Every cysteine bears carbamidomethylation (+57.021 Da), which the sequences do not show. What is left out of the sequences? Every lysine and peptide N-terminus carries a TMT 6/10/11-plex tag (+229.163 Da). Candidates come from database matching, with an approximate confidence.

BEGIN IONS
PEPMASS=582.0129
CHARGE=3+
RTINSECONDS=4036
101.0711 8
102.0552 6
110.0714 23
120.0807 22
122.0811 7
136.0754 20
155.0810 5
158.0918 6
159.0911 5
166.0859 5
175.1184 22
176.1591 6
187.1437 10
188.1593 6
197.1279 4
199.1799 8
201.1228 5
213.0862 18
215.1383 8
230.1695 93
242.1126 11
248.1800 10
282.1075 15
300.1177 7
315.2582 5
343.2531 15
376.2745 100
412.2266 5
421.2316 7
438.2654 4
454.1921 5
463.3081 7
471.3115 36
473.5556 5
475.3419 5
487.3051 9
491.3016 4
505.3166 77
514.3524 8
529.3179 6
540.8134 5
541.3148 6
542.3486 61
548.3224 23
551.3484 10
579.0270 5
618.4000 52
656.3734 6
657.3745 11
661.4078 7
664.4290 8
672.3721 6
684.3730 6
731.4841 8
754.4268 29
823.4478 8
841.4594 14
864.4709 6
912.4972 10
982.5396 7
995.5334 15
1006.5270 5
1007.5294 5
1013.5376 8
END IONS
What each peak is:
376.2745,y(1) +K
505.3166,y(2) +E
618.4000,y(3) +L
731.4841,y(4) +L
343.2531,b(1) +L
471.3115,b(2) +Q
542.3486,b(3) +A
754.4268,b(5) +PD
841.4594,b(6) +S
912.4972,b(7) +A
1013.5376,b(8) +T
487.3051,y(2)-H2O
823.4478,b(6)-H2O
995.5334,b(8)-H2O
315.2582,a(1)
514.3524,a(3)
187.1437,int(TL-CO)
197.1279,int(TL-H2O)
213.0862,int(PD)
215.1383,int(TL)
282.1075,int(PDS-H2O)
300.1177,int(PDS)
101.0711,imm(Q)
102.0552,imm(E)
230.1695,intact tag
Shortlist:
#1 LQAPDSATLLEK	almost certain
Modifications: only the fixed ones
Precursor mass error: -0.9 ppm
Backbone bonds with an ion: 10 of 11
Source protein: PHD finger protein 23 (Phf23, Q8BSN5)
Organism: Mus musculus
Measured neutral mass: 1743.017 Da

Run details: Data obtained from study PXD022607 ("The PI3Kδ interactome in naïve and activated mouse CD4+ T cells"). The sample originates from Mus musculus. Recorded for this sample: material: CD4+ T cell blasts; extract: streptavidin affinity purification; mixed: p110δ-AviTag vs control pull-down, unstimulated vs TCR-stimulated. Proteolytic enzyme: trypsin. Instrument: Q Exactive Plus; fragmentation: HCD.